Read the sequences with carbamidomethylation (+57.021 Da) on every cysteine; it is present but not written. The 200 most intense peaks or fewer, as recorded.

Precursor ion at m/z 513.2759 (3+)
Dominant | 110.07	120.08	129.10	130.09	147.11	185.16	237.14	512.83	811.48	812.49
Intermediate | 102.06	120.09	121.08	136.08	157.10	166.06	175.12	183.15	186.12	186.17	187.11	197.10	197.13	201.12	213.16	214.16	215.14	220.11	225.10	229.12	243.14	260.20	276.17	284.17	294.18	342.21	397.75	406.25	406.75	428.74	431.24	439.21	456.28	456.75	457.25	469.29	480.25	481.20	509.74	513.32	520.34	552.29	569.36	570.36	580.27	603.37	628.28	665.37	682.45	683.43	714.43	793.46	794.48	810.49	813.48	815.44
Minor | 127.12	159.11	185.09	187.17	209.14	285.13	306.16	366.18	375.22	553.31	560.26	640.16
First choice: VHEDVFPGHFILK [confident]
Calculated monoisotopic mass: 1536.8089 Da
Backbone bonds with an ion: 10 of 12
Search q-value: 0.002
Source protein: Protocadherin Fat 2 (FAT2, Q9NYQ8)
Location: 3020-3032
Organism: Homo sapiens
Observed mass: 1536.806 Da
Order taken from the database: G8-H9, F10-I11
Labelled peaks:
m/z 120.08: immonium F
m/z 147.11: y1
m/z 110.07: immonium H
m/z 811.48: y7
m/z 129.10: y1-H2O
m/z 130.09: y1-NH3
m/z 237.14: b2
m/z 406.25: y7^2
m/z 481.20: b4
m/z 102.06: immonium E
m/z 580.27: b5
m/z 406.75: y7^2+i
m/z 260.20: y2
m/z 509.74: b9^2
m/z 714.43: y6
m/z 665.37: internal-PGHFIL
m/z 480.25: y12^3
m/z 439.21: internal-FPGH
m/z 121.08: immonium F+i
m/z 520.34: y4
m/z 285.13: internal-HF
m/z 366.18: b3
m/z 209.14: a2

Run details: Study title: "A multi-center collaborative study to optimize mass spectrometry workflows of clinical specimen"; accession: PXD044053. Sampled organism(s): Homo sapiens. Proteins were subjected to digestion with trypsin. The technique used to fragment the peptides was HCD.